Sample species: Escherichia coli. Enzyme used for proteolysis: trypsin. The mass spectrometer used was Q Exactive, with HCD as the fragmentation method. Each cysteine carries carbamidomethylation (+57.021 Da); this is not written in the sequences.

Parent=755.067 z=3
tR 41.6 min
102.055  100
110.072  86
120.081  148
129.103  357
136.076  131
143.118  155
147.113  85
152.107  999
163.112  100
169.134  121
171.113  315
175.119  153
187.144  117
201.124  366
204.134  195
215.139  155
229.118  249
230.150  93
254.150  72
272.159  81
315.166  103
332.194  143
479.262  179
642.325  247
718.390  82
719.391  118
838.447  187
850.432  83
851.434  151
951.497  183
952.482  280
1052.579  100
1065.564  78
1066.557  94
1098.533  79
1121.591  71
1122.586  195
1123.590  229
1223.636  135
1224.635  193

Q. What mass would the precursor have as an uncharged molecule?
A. 2262.179 Da, found by subtracting 1.00728 from the m/z and multiplying the difference by 3.

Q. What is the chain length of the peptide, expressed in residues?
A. Residue count: 19.

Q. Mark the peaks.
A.
| m/z | ion |
|---|---|
| 147.113 | y1 |
| 204.134 | y2 |
| 332.194 | y3 |
| 479.262 | y4 |
| 642.325 | y5 |
| 838.447 | y6 |
| 1052.579 | y8 |
| 229.118 | b2 |
| 1098.533 | b10 |
| 129.103 | y1-H2O |
| 315.166 | y3-NH3 |
| 201.124 | a2 |
| 102.055 | Imm-E |
| 120.081 | Imm-F |
| 136.076 | Imm-Y |

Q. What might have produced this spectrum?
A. {"VEGDTKPELELTLK(cr)YFQGK": "99%"}